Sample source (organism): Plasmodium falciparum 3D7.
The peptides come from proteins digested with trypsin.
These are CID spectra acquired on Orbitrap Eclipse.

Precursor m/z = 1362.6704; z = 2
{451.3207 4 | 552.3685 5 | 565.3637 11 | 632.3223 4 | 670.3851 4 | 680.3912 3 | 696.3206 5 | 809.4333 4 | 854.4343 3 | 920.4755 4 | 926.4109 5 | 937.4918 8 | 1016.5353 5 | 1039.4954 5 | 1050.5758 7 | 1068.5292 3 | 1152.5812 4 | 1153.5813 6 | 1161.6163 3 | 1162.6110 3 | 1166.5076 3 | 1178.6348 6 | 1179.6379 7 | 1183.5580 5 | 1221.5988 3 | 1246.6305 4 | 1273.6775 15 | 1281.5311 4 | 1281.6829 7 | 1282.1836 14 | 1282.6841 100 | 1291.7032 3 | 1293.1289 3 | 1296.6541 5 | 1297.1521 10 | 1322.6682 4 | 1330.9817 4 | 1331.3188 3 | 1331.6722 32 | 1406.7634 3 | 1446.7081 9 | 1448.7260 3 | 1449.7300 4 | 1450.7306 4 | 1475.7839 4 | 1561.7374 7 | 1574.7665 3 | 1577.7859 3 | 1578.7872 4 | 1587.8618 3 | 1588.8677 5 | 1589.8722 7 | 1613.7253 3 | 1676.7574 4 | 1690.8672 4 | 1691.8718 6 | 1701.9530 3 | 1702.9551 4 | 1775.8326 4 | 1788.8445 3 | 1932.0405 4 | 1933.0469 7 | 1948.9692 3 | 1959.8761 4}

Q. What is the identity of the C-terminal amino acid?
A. The residue is lysine (K).

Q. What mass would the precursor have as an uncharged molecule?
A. Neutral mass: 2723.326 Da; formula: (m/z − 1.00728) × 2.

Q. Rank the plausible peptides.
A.
#1 [TMTpro]-M[Oxidation]EDTELLS[Phospho]NIQIQEDNK[TMTpro]	very strong

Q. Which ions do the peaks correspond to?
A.
- y1+, 451.3207
- y2+, 565.3637
- y3+, 680.3912
- y4+, 809.4333
- y5+, 937.4918
- y6+, 1050.5758
- y7+, 1178.6348
- b3+, 696.3206
- b5+, 926.4109
- b6+, 1039.4954
- b7+, 1152.5812
- y7-NH3+, 1161.6163
- y11-H3PO4+, 1587.8618
- b3-CH4SO+, 632.3223
- b8-H3PO4+, 1221.5988
- b10-H3PO4+, 1448.7260
- y7-NH3+ isotope, 1162.6110
- y7+ isotope, 1179.6379
- b10-H3PO4+ isotope, 1449.7300
- b10-H3PO4+ 2nd isotope, 1450.7306
- y11-H3PO4+ isotope, 1588.8677
- y11-H3PO4+ 2nd isotope, 1589.8722

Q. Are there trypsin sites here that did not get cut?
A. No missed cleavages.

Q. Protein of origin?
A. Coatomer subunit beta' (PF3D7_0905900, Q8I390), residues 976 to 992.